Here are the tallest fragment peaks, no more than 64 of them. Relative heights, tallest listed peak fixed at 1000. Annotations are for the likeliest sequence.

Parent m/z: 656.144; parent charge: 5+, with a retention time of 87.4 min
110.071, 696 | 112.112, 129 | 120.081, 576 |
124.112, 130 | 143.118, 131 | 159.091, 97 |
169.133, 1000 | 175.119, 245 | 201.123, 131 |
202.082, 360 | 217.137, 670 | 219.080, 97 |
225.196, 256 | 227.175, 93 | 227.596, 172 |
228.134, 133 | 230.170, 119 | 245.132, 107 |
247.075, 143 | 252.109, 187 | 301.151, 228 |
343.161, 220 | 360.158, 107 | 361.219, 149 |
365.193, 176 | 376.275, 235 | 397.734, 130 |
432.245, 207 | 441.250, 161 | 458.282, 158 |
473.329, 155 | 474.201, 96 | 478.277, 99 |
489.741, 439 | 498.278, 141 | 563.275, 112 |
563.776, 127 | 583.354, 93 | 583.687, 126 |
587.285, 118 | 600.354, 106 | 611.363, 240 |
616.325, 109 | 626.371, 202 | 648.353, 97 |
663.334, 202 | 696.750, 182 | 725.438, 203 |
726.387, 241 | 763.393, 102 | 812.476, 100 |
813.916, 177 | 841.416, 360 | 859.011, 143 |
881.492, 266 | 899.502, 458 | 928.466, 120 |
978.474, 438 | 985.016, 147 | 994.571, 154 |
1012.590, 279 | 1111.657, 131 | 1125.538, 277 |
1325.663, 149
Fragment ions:
ion	m/z
y1	175.119
y3	361.219
y4	498.278
y5	611.363
y6	726.387
y7	841.416
y8	978.474
y8++	489.741
y9	1125.538
y9++	563.275
y11	1325.663
y11++	663.334
y13++	763.393
y14++	813.916
y16++	928.466
y17++	985.016
b2	245.132
b6	587.285
a2	217.137
int(SL)	201.123
int(DM-CO)	219.080
int(LI)	227.175
int(LN)	228.134
int(DM)	247.075
int(NH)	252.109
int(GGLD)	343.161
int(LDM)	360.158
int(LNH)	365.193
int(ILNH)	478.277
H immonium	110.071
F immonium	120.081
y9++ isotope	563.776
Call: LMGGLDMLILNHITQTSLSLFHDDIHSVR
Chance of being right: 99%
PTMs: none | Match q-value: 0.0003 | From protein: 11-beta-hydroxysteroid dehydrogenase 1 (Hsd11b1, P50172) | Precursor neutral mass: 3275.684 Da | Order taken from the database: L1-M2, G3-D6, M7-H12, T14-Q15, S17-L18, S19-L20, S27-V28

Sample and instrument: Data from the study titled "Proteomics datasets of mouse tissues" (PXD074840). organism=Mus musculus. Recorded for this sample: strain: C57BL/6N; sex: male and female mixed in TMT set. Protease for the digest: trypsin. Fragmentation by HCD; spectra measured on Orbitrap Exploris 240.